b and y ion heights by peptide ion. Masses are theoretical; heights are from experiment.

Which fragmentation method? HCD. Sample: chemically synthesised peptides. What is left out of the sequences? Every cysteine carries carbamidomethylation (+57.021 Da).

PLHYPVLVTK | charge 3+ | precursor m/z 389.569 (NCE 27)
147.113 / 29 "y1"
174.605 / 3 "b3(2+)"
230.660 / 5 "y4(2+)"
248.160 / 81 "y2"
256.137 / 15 "b4(2+)"
304.663 / 35 "b5(2+)"
328.721 / 52 "y6(2+)"
347.229 / 44 "y3"
348.203 / 80 "b3"
354.197 / 16 "b6(2+)"
410.252 / 4 "y7(2+)"
410.739 / 6 "b7(2+)"
460.313 / 89 "y4"
478.782 / 6 "y8(2+)"
511.266 / 100 "b4"
535.324 / 4 "y9(2+)"
559.381 / 30 "y5"
608.319 / 10 "b5"
656.434 / 43 "y6"
707.388 / 27 "b6"
819.497 / 8 "y7"
820.472 / 16 "b7"
919.540 / 3 "b8"

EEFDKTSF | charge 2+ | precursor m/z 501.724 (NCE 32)
166.086 / 100 "y1"
253.118 / 18 "y2"
259.092 / 17 "b2"
354.166 / 6 "y3"
372.682 / 10 "y6(2+)"
482.261 / 28 "y4"
597.288 / 49 "y5"
744.356 / 36 "y6"

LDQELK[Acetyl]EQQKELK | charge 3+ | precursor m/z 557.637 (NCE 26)
147.113 / 7 "y1"
229.118 / 15 "b2"
260.197 / 9 "y2"
357.177 / 3 "b3"
389.239 / 1 "y3"
451.751 / 5 "y7(2+)"
486.219 / 2 "b4"
536.803 / 12 "y8(2+)"
593.346 / 29 "y9(2+)"
657.867 / 33 "y10(2+)"
706.357 / 2 "b11(2+)"
721.896 / 64 "y11(2+)"
779.410 / 100 "y12(2+)"
902.494 / 2 "y7"